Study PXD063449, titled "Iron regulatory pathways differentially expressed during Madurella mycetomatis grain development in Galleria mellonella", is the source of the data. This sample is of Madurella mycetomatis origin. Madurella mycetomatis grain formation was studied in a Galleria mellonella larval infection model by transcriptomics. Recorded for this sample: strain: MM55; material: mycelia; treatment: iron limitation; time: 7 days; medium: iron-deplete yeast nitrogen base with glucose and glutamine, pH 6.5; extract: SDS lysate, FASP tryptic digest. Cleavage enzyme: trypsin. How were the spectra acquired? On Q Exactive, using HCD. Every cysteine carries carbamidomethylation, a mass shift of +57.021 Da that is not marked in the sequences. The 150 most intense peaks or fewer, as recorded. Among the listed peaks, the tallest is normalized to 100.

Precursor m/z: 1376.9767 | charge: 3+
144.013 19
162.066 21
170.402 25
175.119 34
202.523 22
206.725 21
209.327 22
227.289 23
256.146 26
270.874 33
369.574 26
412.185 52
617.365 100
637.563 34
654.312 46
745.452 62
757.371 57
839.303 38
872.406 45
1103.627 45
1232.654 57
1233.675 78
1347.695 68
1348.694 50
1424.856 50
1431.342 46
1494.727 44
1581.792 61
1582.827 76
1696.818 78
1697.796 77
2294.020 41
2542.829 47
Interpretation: (+42.01)-ATDKGLEDVPEGQIESNYDETVDSFDEMNLKSELLR (prob. 90%)
Molecular formula: C175H274N44O69S | Calculated monoisotopic mass: 4127.9005 Da | Matched intensity: 49% | Bond coverage: 10 of 35 | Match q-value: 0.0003 | Source protein: ATP-dependent RNA helicase eIF4A (MMYC01_208751, A0A175VR56) | Protein's organism: Madurella mycetomatis | Precursor neutral mass: 4127.908 Da | Order not shown by the fragments: A1-E7, V9-V22, S24-F25, M28-L30, S32-L35
Fragment assignments: 175.119 y1, 617.365 y5, 745.452 y6, 1103.627 y9, 1232.654 y10, 1347.695 y11, 1581.792 y13, 1696.818 y14, 757.371 b7, 872.406 b8, 412.185 internal-PEGQ, 654.312 internal-PEGQIE, 1348.694 y11 iso1